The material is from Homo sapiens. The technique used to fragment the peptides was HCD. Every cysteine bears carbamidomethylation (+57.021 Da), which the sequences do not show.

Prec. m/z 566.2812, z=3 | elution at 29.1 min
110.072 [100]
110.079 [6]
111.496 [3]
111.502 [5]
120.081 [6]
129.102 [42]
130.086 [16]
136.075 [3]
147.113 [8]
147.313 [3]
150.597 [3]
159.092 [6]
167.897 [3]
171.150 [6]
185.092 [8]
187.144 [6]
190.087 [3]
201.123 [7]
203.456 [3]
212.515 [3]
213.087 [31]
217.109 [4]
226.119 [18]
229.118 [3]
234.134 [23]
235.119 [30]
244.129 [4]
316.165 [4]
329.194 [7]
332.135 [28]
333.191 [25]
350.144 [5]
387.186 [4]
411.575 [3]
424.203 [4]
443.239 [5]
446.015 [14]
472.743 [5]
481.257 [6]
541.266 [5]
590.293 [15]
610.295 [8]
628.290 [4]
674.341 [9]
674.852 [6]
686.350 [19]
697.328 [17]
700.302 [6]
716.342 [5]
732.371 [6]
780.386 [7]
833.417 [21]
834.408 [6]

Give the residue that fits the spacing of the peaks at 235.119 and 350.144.
The match is aspartate (D): gap 115.025, residue mass 115.027.

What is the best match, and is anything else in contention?
HPDLGTDKDKEQWK
Match confidence: firm

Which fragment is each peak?
- 110.072: imm(H)
- 129.102: y1-H2O
- 213.087: internal PD
- 235.119: b2
- 332.135: b3-H2O
- 333.191: y2
- 833.417: y6
- 130.086: y1-NH3
- 590.293: y4
- 674.341: y11²⁺
- 147.113: y1
- 185.092: internal PD-CO
- 201.123: internal DL-CO
- 780.386: y13²⁺
- 159.092: imm(W)
- 481.257: y7²⁺
- 472.743: y7-NH3²⁺
- 443.239: y3-H2O
- 350.144: b3
- 387.186: internal DLGT
- 244.129: internal DK
- 424.203: b8-NH3²⁺
- 316.165: y2-NH3
- 217.109: b2-H2O
- 229.118: internal DL

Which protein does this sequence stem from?
L-lactate dehydrogenase A chain (LDHA, P00338), residues 215 to 228.

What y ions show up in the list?
y1, y2, y4, y6, y7, y11 and y13.

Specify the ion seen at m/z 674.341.
The peak at m/z 674.341 belongs to y11²⁺, i.e. the last 11 residues (LGTDKDKEQWK), charge 2+.

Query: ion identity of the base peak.
The annotation at m/z 110.072 is imm(H), which stands for the immonium ion of histidine.